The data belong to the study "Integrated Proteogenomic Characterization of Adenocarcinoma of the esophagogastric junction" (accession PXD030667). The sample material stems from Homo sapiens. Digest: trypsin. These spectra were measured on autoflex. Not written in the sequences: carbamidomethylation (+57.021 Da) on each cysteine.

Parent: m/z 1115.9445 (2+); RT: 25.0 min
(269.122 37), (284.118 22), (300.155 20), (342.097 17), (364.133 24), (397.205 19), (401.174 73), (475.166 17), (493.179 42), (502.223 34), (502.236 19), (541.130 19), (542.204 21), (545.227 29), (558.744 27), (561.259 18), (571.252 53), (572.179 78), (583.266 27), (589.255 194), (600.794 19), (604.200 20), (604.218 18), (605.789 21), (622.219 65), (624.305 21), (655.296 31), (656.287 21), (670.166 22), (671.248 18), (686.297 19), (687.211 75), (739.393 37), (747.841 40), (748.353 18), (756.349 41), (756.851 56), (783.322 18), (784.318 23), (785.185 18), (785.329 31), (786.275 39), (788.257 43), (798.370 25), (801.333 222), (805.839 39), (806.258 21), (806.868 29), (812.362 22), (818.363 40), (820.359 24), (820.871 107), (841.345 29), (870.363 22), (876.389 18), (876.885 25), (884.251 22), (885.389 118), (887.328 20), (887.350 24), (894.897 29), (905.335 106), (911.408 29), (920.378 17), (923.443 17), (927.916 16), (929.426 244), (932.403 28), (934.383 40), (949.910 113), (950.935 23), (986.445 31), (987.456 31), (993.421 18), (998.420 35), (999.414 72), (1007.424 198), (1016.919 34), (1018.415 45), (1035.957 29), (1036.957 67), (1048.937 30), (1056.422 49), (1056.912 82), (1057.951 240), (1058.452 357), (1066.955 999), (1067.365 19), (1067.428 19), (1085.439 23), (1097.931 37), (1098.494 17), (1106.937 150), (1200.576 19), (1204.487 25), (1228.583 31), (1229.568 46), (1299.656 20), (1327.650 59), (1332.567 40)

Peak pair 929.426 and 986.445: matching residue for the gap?
Gap: 57.019 | Match: glycine (G) | Residue mass: 57.021

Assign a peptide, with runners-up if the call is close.
ERDTSPDKGELVS(+79.97)DEEEDT
Confidence in the match: confident

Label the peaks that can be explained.
364.133,y3+
493.179,y4+
622.219,y5+
401.174,b3+
502.223,b4+
589.255,b5+
686.297,b6+
801.333,b7+
929.426,b8+
986.445,b9+
1228.583,b11+
1327.650,b12+
747.841,b13++
934.383,b16++
1056.422,b18++
475.166,y4-H2O+
604.218,y5-H2O+
806.258,y7-H3PO4+
905.335,y8-H3PO4+
1018.415,y9-H3PO4+
1204.487,y11-H3PO4+
1332.567,y12-H3PO4+
269.122,b2-NH3+
571.252,b5-H2O+
783.322,b7-H2O+
784.318,b7-NH3+
911.408,b8-H2O+
605.789,b11-H2O++
756.349,b14-H3PO4++
820.871,b15-H3PO4++
885.389,b16-H3PO4++
949.910,b17-H3PO4++
1007.424,b18-H3PO4++
561.259,a5+
1200.576,a11+
1299.656,a12+
1066.955,precursor-H3PO4++
1106.937,precursor-H2O++
300.155,internal-GEL
756.851,b14-H3PO4++ 13C
987.456,b9+ 13C

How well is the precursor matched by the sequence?
The error is -2.4 ppm relative to the theoretical m/z of 1115.9472.